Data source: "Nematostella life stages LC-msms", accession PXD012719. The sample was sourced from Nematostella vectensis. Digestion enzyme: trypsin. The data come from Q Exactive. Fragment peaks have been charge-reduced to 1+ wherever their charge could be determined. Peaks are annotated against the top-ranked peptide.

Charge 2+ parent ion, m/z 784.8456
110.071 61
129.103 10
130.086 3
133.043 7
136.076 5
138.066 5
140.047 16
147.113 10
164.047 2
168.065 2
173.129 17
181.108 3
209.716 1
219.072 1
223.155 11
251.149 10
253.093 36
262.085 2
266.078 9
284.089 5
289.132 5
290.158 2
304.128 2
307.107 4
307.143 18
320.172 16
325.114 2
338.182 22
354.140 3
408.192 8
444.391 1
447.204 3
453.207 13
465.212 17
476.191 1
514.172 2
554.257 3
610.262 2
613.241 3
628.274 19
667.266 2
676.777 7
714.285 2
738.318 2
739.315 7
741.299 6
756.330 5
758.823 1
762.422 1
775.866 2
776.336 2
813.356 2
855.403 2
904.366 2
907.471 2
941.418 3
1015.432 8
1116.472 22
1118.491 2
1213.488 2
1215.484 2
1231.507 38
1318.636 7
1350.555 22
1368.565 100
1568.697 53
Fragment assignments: 147.11 (y1), 307.14 (y2), 408.19 (y3), 465.21 (y4), 628.27 (y5), 756.33 (y6), 855.40 (y7), 1015.43 (y8), 1116.47 (y9), 1231.51 (y10), 1368.57 (y11), 338.18 (b3), 453.21 (b4), 554.26 (b5), 714.29 (b6), 813.36 (b7), 941.42 (b8), 129.10 (y1-H2O), 130.09 (y1-NH3), 289.13 (y2-H2O), 447.20 (y4-H2O), 610.26 (y5-H2O), 738.32 (y6-H2O), 739.32 (y6-NH3), 1213.49 (y10-H2O), 1350.56 (y11-H2O), 320.17 (b3-H2O), 173.13 (a2), 776.34 (precursor-NH3++), 223.16 (int. IH-CO), 251.15 (int. IH), 253.09 (int. HD), 262.09 (int. TC(cam)), 354.14 (int. HDT), 514.17 (int. HDTC(cam)), 110.07 (immonium H), 133.04 (immonium C(cam)), 136.08 (immonium Y)
Candidate: SIHDTC(cam)VQYGTC(cam)K (confidence 99%)
Mods: carbamidomethylation on C6 and carbamidomethylation on C12; Chemical formula: C64H101N19O23S2; Theoretical neutral mass: 1567.6759 Da; Error: +0.5 ppm; Matched intensity: 78%; Bonds covered: 11 of 12; Measured neutral mass: 1567.677 Da; Residues whose order the peaks leave open: S1-I2